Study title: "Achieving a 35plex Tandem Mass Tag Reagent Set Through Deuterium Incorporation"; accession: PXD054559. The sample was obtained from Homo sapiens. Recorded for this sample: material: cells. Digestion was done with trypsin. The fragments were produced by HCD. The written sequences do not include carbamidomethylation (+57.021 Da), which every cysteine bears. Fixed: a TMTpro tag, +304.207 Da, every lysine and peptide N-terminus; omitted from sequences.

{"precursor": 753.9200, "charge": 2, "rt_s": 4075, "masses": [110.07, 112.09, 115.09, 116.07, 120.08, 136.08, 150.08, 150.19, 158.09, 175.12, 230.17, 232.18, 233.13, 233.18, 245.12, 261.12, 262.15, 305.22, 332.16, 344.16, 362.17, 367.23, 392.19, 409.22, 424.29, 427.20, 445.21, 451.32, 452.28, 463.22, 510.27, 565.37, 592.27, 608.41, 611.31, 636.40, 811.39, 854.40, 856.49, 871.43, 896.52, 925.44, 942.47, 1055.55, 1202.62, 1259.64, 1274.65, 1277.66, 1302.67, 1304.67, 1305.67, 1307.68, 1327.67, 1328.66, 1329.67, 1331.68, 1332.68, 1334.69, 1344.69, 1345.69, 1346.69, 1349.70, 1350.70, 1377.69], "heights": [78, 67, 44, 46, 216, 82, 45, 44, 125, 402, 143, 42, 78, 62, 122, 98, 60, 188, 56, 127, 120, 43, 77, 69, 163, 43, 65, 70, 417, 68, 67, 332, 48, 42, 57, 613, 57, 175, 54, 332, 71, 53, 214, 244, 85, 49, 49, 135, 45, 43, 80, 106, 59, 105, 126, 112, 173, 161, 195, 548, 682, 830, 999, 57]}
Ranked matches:
- FLAPYTTFSR | 0.99
Modifications: only the fixed ones
Chemical formula: C66[13C]7H108N14[15N]2O18
Calculated monoisotopic mass: 1505.8203 Da
Protein: Proteasomal ATPase-associated factor 1 (PAAF1, Q9BRP4)
Residues: 80-89
Species: Homo sapiens
Precursor neutral mass: 1505.825 Da
Order not shown by the fragments: P4-Y5
Identified fragments:
- 112.09: imm R-17
- 120.08: imm F
- 136.08: imm Y
- 158.09: y(1)-17
- 175.12: y(1)
- 245.12: y(2)-17
- 262.15: y(2)
- 305.22: tag ion
- 332.16: int APY
- 344.16: int PYT-18
- 362.17: int PYT
- 392.19: y(3)-17
- 409.22: y(3)
- 424.29: a(1)
- 452.28: b(1)
- 463.22: y(8)-17(2+)
- 510.27: y(4)
- 565.37: b(2)
- 608.41: a(3)
- 611.31: y(5)
- 636.40: b(3)
- 854.40: y(7)-17
- 871.43: y(7)
- 896.52: b(5)
- 925.44: y(8)-17
- 942.47: y(8)
- 1055.55: y(9)